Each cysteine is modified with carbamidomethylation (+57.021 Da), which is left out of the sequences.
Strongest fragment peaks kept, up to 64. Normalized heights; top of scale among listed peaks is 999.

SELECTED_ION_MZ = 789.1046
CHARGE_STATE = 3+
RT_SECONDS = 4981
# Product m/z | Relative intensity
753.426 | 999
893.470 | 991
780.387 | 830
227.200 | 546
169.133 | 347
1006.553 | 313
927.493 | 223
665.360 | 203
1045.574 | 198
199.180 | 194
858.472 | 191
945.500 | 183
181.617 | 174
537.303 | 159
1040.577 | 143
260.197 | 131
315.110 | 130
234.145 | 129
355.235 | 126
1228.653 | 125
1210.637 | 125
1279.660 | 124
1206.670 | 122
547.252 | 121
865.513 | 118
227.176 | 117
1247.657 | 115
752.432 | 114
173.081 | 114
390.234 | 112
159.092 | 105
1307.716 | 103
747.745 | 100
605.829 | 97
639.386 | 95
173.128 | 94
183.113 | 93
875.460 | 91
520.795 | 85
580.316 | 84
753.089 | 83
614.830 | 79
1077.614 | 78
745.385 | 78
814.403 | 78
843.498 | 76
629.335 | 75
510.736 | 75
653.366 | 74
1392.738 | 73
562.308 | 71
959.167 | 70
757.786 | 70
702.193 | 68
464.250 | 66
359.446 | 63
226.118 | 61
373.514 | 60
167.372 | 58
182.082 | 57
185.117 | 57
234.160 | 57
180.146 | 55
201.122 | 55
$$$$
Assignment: LLQFEGGLSITSLIIN[+0.9840]GAFGVSK, probability 0.99
PTMs: deamidation on N16
Molecular formula: C109H177N25O33
Explained intensity: 46%
Bonds covered: 14 of 22
Source protein: Dolichyl-diphosphooligosaccharide--protein glycosyltransferase subunit 2 (OstDelta, Q7K110)
Assignments:
234.15	y2
390.23	y4
537.30	y5
665.36	y7
780.39	y8
893.47	y9
1006.55	y10
1206.67	y12
1307.72	y13
227.18	b2
355.24	b3
745.39	b7
858.47	b8
945.50	b9
875.46	y9-H2O
927.49	b9-H2O
1040.58	b10-H2O
1228.65	b12-H2O
199.18	a2
173.13	internal LS-CO
183.11	internal LS-H2O
201.12	internal LS

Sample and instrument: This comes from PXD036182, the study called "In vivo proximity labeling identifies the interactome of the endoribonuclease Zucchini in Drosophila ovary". Organism(s): Drosophila melanogaster. TurboID proximity labeling in Drosophila ovaries was used to map the proximal proteome of the piRNA biogenesis endoribonuclease Zucchini (Zuc). Biotinylated peptides from ovaries expressing Zuc-TurboID were compared with a control TurboID construct, here a nuclear export signal (NES) TurboID. Experimental condition: material: ovary; extract: streptavidin-enriched biotinylated peptides. Digestion protease: trypsin. MS instrument: Orbitrap Eclipse | fragmentation: HCD.